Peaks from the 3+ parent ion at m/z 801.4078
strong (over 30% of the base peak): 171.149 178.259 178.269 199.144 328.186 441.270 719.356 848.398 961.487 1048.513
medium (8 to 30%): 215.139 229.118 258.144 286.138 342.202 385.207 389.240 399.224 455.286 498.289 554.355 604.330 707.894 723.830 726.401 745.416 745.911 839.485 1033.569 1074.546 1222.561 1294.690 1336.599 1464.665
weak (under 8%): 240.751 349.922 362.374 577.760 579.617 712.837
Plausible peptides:
* VVELLGDIVQNC[Propionamide]SLEDSQIEK	fairly high
Elemental formula: C102H172N26O38S
Mass error: -1.3 ppm
Intensity explained: 67%
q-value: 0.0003
Protein: Cytochrome b-c1 complex subunit 1, mitochondrial (UQCRC1, A0A2I3NGA8)
Location: 143-163
Order not shown by the fragments: G6-D7, S17-Q18, I19-K21
Fragment matches:
y3 +IEK	389.240
y5 +SQ	604.330
y6 +D	719.356
y7 +E	848.398
y8 +L	961.487
y9 +S	1048.513
y10 +C[Propionamide]	1222.561
y11 +N	1336.599
y12 +Q	1464.665
b2 +VV	199.144
b3 +E	328.186
b4 +L	441.270
b5 +L	554.355
b7 +GD	726.401
b8 +I	839.485
y2-18	258.144
y12-18(2+)	723.830
a2	171.149
int. VE	229.118
int. LGD	286.138
int. VEL	342.202
int. GDIV	385.207
int. LLGD	399.224
int. VELL	455.286

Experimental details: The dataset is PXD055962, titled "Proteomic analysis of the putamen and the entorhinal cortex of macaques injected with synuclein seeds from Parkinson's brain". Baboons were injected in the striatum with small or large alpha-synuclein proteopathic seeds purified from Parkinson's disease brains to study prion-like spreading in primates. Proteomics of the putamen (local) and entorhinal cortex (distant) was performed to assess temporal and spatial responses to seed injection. Sample details: organism: Papio (baboon). Enzyme used for proteolysis: trypsin. Which instrument and fragmentation? Orbitrap Fusion Lumos and HCD.